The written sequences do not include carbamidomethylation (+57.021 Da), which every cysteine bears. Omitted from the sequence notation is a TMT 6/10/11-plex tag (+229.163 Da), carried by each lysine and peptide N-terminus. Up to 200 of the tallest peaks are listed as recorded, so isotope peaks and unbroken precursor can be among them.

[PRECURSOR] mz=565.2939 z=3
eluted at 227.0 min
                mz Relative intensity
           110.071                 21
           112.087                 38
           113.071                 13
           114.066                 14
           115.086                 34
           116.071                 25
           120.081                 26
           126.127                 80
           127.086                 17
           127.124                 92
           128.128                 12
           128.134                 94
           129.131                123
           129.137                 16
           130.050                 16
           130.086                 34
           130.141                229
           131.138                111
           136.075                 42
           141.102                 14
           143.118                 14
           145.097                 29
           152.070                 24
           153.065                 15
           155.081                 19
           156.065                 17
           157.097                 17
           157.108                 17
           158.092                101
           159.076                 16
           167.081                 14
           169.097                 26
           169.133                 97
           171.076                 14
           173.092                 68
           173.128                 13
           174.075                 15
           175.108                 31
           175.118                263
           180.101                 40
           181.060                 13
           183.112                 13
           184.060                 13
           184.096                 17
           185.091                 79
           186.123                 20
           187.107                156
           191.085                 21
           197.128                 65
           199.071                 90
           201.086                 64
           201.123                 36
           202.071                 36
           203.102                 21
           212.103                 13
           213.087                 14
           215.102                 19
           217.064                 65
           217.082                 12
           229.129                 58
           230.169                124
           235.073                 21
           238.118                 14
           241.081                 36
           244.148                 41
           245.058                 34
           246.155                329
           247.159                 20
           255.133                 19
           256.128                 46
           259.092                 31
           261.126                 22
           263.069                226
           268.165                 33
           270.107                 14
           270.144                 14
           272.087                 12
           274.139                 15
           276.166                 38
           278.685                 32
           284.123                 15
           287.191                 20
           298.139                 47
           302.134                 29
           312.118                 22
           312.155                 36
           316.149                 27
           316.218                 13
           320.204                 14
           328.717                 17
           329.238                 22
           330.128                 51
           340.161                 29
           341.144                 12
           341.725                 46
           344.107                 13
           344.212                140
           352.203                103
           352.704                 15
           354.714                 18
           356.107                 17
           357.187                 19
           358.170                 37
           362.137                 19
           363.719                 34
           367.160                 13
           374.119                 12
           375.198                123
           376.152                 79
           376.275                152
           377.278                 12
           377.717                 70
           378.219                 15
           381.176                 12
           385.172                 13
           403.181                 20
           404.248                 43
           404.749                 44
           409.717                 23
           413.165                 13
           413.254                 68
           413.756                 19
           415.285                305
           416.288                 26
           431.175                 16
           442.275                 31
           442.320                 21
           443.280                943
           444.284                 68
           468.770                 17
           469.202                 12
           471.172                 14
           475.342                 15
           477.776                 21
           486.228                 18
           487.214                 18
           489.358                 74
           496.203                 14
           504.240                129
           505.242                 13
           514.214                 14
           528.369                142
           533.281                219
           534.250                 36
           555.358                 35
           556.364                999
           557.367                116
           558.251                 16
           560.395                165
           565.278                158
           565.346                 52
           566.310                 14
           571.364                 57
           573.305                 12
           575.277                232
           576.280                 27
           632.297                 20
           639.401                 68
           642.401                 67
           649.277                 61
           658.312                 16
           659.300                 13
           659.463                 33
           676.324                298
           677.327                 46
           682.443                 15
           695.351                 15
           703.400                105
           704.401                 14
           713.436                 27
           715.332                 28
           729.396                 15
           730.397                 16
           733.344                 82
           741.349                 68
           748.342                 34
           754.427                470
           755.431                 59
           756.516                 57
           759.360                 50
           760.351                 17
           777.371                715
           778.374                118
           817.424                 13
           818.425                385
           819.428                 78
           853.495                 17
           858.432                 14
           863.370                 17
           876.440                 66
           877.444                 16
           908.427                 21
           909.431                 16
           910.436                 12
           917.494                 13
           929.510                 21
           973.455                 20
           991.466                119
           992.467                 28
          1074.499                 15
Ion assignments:
- 112.09: imm R-NH3
- 126.13: reporter ion
- 127.12: reporter ion
- 128.13: reporter ion
- 128.13: reporter ion
- 129.13: reporter ion
- 129.14: reporter ion
- 130.14: reporter ion
- 131.14: reporter ion
- 145.10: TA-CO internal
- 155.08: TA-H2O internal
- 157.10: GV internal
- 157.11: y1-H2O
- 158.09: y1-NH3
- 173.09: TA internal
- 173.13: VT-CO internal
- 175.11: TT-CO internal
- 175.12: y1
- 183.11: VT-H2O internal
- 185.09: TT-H2O internal
- 187.11: DV-CO internal
- 201.09: AE internal
- 201.12: VT internal
- 203.10: TT internal
- 215.10: DV internal
- 229.13: y2-NH3
- 230.17: tag ion
- 235.07: M(+15.99)D-CO internal
- 241.08: EE-H2O internal
- 246.16: y2
- 247.16: y2 13C
- 256.13: TTA-H2O internal
- 259.09: EE internal
- 261.13: IM(+15.99) internal
- 263.07: M(+15.99)D internal
- 274.14: TTA internal
- 284.12: TAE-H2O internal
- 287.19: b1
- 298.14: DVT-H2O internal
- 302.13: TAE internal
- 312.12: AEE-H2O internal
- 316.15: DVT internal
- 316.22: a2
- 330.13: AEE internal
- 344.21: b2
- 357.19: y3-H2O
- 358.17: y3-NH3
- 362.14: M(+15.99)DV internal
- 375.20: y3
- 376.15: IM(+15.99)D internal
- 403.18: TTAE internal
- 415.29: a3
- 416.29: a3 13C
- 431.18: TAEE internal
- 443.28: b3
- 444.28: b3 13C
- 486.23: y4-H2O
- 487.21: y4-NH3
- 504.24: y4
- 505.24: y4 13C
- 528.37: a4
- 556.36: b4
- 557.37: b4 13C
- 558.25: y5-NH3
- 575.28: y5
- 576.28: y5 13C
- 639.40: b5-CH4SO
- 658.31: y6-H2O
- 659.30: y6-NH3
- 676.32: y6
- 677.33: y6 13C
- 703.40: b5
- 704.40: b5 13C
- 754.43: b6-CH4SO
- 755.43: b6-CH4SO 13C
- 759.36: y7-H2O
- 760.35: y7-NH3
- 777.37: y7
- 778.37: y7 13C
- 818.43: b6
- 819.43: b6 13C
- 853.50: b7-CH4SO
- 858.43: y8-H2O
- 876.44: y8
- 877.44: y8 13C
- 917.49: b7
- 973.46: y9-H2O
- 991.47: y9
- 992.47: y9 13C
- 1074.50: y10-CH4SO
ID: GGVIM(+15.99)DVTTAEEAR
Confidence: near certain, 99%
Lower-ranked matches: nothing close
Molecular formula: C67[13C]4H121N18[15N]O26S
Mass error: +2.6 ppm
Matched intensity: 71%
Bond coverage: 13 of 13
Source protein: pyridoxal 5'-phosphate synthase (glutamine hydrolyzing) (CHLRE_15g643550v5, A0A2K3CWZ6)

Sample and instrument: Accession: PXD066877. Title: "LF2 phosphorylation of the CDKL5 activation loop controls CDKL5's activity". Material from Chlamydomonas reinhardtii was analysed. The study asks how the kinase CDKL5 (LF5) is activated by LF2 and how its loss changes cilia in Chlamydomonas. Purified flagella from wild type and lf5 mutant cells, along with CDKL5 mutant and rescued strains, were compared by TMT-labelled proteomics and phosphoproteomics. Each run holds a TMT mix of several strains. The sample: method: TMT 6-plex, Q Exactive Plus. Proteins were subjected to digestion with trypsin. Fragmentation technique: HCD.